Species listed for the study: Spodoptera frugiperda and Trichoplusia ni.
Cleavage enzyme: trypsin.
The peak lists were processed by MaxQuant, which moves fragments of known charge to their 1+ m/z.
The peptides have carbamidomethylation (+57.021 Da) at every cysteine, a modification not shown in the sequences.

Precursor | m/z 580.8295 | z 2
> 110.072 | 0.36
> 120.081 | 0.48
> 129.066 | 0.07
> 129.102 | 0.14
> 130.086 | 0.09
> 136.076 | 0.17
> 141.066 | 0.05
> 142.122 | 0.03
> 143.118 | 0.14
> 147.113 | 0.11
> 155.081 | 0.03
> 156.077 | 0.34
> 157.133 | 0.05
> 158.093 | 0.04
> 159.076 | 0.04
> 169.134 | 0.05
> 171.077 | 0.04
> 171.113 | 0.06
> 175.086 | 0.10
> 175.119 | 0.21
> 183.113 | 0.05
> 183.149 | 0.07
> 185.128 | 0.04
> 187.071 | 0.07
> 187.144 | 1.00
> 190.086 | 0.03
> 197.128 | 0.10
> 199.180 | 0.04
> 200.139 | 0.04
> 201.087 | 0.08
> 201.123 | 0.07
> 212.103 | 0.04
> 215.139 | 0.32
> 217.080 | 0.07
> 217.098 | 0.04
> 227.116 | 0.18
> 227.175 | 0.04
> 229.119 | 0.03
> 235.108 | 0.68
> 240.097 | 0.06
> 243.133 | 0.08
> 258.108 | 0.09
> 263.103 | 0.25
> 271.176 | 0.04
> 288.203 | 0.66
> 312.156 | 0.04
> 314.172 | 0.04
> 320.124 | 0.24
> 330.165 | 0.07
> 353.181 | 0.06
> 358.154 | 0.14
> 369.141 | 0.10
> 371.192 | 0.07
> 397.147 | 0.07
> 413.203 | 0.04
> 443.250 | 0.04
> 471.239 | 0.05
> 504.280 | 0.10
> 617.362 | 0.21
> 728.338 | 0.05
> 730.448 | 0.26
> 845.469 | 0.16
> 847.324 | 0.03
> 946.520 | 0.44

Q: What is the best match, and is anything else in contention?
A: TLTDLLTDLR
Estimated probability: 99%

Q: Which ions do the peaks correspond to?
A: 187.144: a2 | 288.203: y2 | 946.520: y8 | 215.139: b2 | 730.448: y6 | 617.362: y5 | 175.119: y1 | 845.469: y7 | 504.280: y4 | 197.128: b2-H2O | 330.165: int. LTD | 271.176: y2-NH3 | 158.093: y1-NH3 | 312.156: int. LTD-H2O | 413.203: b4-H2O | 443.250: int. LTDL